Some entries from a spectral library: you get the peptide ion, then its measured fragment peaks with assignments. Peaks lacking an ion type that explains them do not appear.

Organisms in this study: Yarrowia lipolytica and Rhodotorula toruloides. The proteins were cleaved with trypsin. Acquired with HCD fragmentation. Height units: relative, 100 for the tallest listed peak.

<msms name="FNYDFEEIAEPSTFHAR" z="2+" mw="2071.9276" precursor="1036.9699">
<x>815.420 1015.500 944.463 1128.584 1257.631 262.119 1386.670 540.212 120.081 1533.729 945.380 1648.757 383.217 523.188 246.157 687.280 1058.447 175.119 928.338 425.182 530.291 277.118 136.075 521.192 906.420 963.429 278.114 631.329 1239.615 245.093 1112.455 1028.447 393.141 799.297 1368.669 406.163 1041.434 1811.811 392.148 279.098</x>
<relInt>100.00 86.57 36.60 34.50 31.93 24.40 19.41 14.54 13.93 12.24 9.45 8.20 7.85 7.48 7.32 6.38 6.26 5.54 5.27 4.60 4.59 4.22 4.09 3.93 3.89 3.73 3.64 3.59 3.53 3.47 3.39 3.29 3.27 3.26 3.19 3.12 2.92 2.89 2.86 2.67</relInt>
<label>"y7" "y9" "y8" "y10" "y11" "b2" "y12" "b4" "immonium F" "y13" "b7" "y14" "y3" "b4-NH3" "y2" "b5" "b8" "y1" "b7-NH3" "b3" "y4" "FE internal" "immonium Y" "DFEE internal" "y15++" "y16++" "NY internal" "y5" "y11-H2O" "b2-NH3" "b9-NH3" "precursor-NH3++" "NYD internal" "b6-NH3" "y12-H2O" "FEE internal" "b8-NH3" "y15" "DFE internal" "YD internal"</label>
</msms>
Estimated probability: 99%

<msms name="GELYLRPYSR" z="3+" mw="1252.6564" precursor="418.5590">
<x>534.303 477.761 396.229 159.075 522.267 187.070 136.075 175.118 589.820 249.158 774.425 339.687 661.341 277.154 525.297 158.092 937.492 546.337 300.155 525.789 412.555 469.245 468.753</x>
<relInt>100.00 59.69 23.95 16.94 12.08 11.41 10.18 8.56 7.18 6.36 5.15 5.14 3.60 3.25 2.76 2.42 2.29 2.25 2.11 1.77 1.71 1.41 1.31</relInt>
<label>"y8++" "y7++" "y6++" "a2" "y4" "b2" "immonium Y" "y1" "y9-H2O++" "LY-CO internal" "y6-NH3" "y5++" "y5-NH3" "LY internal" "y8-H2O++" "y1-NH3" "y7-NH3" "LYLR internal" "b3" "y8-NH3++" "precursor-H2O+++" "y7-NH3++" "y7-H2O++"</label>
</msms>
Estimated probability: 99%

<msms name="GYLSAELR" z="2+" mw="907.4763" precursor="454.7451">
<x>575.314 193.096 688.398 221.091 488.282 136.075 288.202 175.118 417.243 670.388 445.739 334.176 201.122 344.702 173.127 335.697 557.304 271.175 288.119 558.288 421.208 158.092 671.374 401.204</x>
<relInt>100.00 76.17 69.09 26.12 23.24 20.89 14.29 6.26 5.84 5.37 5.04 5.01 4.85 3.47 2.85 2.71 2.43 1.75 1.65 1.49 1.38 1.28 1.25 1.24</relInt>
<label>"y5" "a2" "y6" "b2" "y4" "immonium Y" "y2" "y1" "y3" "y6-H2O" "precursor-H2O++" "b3" "LS internal" "y6++" "LS-CO internal" "y6-H2O++" "y5-H2O" "y2-NH3" "SAE internal" "y5-NH3" "b4" "y1-NH3" "y6-NH3" "LSAE internal"</label>
</msms>
Estimated probability: 99%

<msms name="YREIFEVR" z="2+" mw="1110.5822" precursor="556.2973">
<x>838.407 274.186 792.423 175.118 547.784 136.074 810.412 937.475 303.144 663.381 550.297 709.365 931.496 158.091 909.482 257.160 320.170 432.187 466.252 547.291 449.212 562.297 474.762 403.230 681.373 534.303 120.080 774.410 821.380 277.119 421.216</x>
<relInt>100.00 94.99 27.95 27.78 20.80 20.40 18.50 15.33 11.89 8.81 7.98 7.79 5.80 5.56 5.31 5.12 4.89 4.65 4.18 3.87 3.51 3.27 2.67 2.13 2.08 2.06 2.02 1.91 1.76 1.61 1.36</relInt>
<label>"b6" "y2" "y6" "y1" "precursor-NH3++" "immonium Y" "a6" "b7" "b2-NH3" "y5" "y4" "b5" "y7-NH3" "y1-NH3" "a7" "y2-NH3" "b2" "b3-NH3" "y7-NH3++" "precursor-H2O++" "b3" "b4" "y7++" "y3" "a5" "a4" "immonium F" "y6-H2O" "b6-NH3" "FE internal" "a3"</label>
</msms>
Estimated probability: 99%

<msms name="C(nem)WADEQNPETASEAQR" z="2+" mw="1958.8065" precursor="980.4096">
<x>988.469 387.148 1102.510 415.143 590.290 1230.578 601.209 762.368 486.174 661.325 374.213 175.118 1474.652 1545.696 858.308 303.177 955.338 730.239 201.069</x>
<relInt>100.00 56.59 37.48 35.72 29.49 19.18 17.52 15.09 14.56 13.72 12.36 12.12 10.11 9.77 9.16 7.60 7.51 6.90 5.86</relInt>
<label>"y9" "a2" "y10" "b2" "y5" "y11" "b4" "y7" "b3" "y6" "y3" "y1" "y13" "y14" "b6" "y2" "b7-NH3" "b5" "a1"</label>
</msms>
Estimated probability: 99%